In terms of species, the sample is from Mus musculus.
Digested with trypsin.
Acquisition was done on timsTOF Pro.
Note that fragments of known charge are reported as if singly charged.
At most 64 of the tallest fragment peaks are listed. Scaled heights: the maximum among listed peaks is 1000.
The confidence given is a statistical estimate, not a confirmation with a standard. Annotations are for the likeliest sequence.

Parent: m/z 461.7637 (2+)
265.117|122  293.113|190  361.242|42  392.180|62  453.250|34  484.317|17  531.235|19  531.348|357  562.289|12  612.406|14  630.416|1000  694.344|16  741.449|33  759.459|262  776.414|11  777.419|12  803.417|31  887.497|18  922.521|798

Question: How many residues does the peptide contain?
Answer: Its length is 7 residues.

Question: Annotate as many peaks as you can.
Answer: 265.117 -> a(2), 293.113 -> b(2), 361.242 -> y(2), 392.180 -> b(3), 453.250 -> p-NH3^2, 531.348 -> y(4), 562.289 -> b(5), 630.416 -> y(5), 741.449 -> y(6)-H2O, 759.459 -> y(6), 776.414 -> b(6), 922.521 -> p

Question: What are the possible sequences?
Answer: YEVAVK[+86.0368]K, probability 90%